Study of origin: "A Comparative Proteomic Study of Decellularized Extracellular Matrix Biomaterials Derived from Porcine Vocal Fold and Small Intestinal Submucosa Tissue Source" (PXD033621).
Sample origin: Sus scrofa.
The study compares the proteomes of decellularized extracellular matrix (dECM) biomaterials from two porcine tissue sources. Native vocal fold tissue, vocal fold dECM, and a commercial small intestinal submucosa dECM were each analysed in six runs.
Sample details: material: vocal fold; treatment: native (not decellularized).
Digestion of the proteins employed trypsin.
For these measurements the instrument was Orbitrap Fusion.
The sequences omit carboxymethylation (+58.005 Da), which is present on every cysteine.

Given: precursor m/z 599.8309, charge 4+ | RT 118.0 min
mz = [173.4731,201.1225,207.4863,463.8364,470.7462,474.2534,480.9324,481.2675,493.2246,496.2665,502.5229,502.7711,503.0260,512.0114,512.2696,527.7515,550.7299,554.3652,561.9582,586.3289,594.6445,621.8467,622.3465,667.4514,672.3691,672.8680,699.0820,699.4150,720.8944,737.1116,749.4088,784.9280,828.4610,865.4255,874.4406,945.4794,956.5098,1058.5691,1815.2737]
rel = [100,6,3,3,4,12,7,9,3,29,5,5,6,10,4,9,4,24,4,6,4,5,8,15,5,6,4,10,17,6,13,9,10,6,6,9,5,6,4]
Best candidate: KGLIAAICAGPTALLAHEIGFGSK
Match confidence: good
Formula: C108H178N28O31S; Error: +0.5 ppm; Matched intensity: 41%; Bond coverage: 11 of 23; Source protein: Parkinson disease protein 7 homolog (PARK7, Q0R678); Protein positions: 99-122; Precursor neutral mass: 2395.294 Da
Interpreted peaks: 874.44: y8 | 945.48: y9 | 1058.57: y10 | 586.33: y11 2+ | 621.85: y12 2+ | 672.37: y13 2+ | 720.89: y14 2+ | 480.93: y14 3+ | 749.41: y15 2+ | 784.93: y16 2+ | 865.43: y17 2+ | 554.37: b6 | 667.45: b7 | 828.46: b8 | 956.51: b10 | 481.27: y14 3+ isotope | 622.35: y12 2+ isotope | 672.87: y13 2+ isotope